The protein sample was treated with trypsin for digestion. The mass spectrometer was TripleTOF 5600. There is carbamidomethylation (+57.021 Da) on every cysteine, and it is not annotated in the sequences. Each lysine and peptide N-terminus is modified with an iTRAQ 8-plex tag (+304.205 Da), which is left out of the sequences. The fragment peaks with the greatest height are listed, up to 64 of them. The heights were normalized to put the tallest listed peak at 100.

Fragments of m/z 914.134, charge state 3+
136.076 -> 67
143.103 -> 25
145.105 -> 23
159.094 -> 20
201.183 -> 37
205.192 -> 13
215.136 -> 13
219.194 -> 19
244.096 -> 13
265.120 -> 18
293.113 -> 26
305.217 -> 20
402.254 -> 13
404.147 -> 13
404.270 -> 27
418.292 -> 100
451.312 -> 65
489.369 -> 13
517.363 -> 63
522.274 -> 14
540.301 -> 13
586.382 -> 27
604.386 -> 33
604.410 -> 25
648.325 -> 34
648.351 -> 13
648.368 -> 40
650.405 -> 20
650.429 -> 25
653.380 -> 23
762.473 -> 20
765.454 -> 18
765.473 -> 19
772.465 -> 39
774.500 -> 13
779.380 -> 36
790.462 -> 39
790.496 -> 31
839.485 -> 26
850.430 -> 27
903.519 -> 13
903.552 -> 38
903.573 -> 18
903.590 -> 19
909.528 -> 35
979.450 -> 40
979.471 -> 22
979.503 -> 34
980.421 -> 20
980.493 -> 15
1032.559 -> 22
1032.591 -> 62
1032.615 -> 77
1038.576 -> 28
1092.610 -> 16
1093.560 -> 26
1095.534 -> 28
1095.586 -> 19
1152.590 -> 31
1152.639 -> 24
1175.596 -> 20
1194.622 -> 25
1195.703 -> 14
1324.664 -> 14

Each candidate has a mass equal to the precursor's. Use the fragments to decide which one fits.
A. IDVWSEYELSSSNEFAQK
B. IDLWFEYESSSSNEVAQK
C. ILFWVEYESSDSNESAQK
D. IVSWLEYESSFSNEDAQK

D, IVSWLEYESSFSNEDAQK.

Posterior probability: 99%
Assigned peaks:
136.08  imm. Y
159.09  imm. W
418.29  b1
451.31  y1
489.37  a2
517.36  b2
586.38  b3-H2O
604.39  b3
650.41  y3
762.47  a4
765.45  y4
772.47  b4-H2O
790.46  b4
903.55  b5
1032.62  b6
1095.53  y7